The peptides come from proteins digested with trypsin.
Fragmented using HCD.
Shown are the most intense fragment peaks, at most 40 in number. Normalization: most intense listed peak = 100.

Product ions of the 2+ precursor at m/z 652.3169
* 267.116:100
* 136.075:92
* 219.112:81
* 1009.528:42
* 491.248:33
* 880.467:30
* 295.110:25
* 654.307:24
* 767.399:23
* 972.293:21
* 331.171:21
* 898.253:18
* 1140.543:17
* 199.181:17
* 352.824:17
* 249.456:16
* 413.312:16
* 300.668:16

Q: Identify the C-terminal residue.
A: Residue: lysine (K).

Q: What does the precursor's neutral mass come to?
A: 1302.619 Da, i.e. (m/z − 1.00728) × 2.

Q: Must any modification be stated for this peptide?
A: No, there is none to report.

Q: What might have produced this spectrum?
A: YMELLYSAADK
Probability correct: 99%

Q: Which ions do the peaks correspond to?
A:
y5	491.248
y6	654.307
y7	767.399
y8	880.467
y9	1009.528
y10	1140.543
b2	295.110
a2	267.116
imm. Y	136.075

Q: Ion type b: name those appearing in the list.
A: b2.

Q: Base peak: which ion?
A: m/z 267.116: a2, the first 2 residues (YM), charge 1+, minus CO.

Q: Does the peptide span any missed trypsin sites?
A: No, none.

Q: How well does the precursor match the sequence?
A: +2.0 ppm, based on a calculated m/z of 652.3156.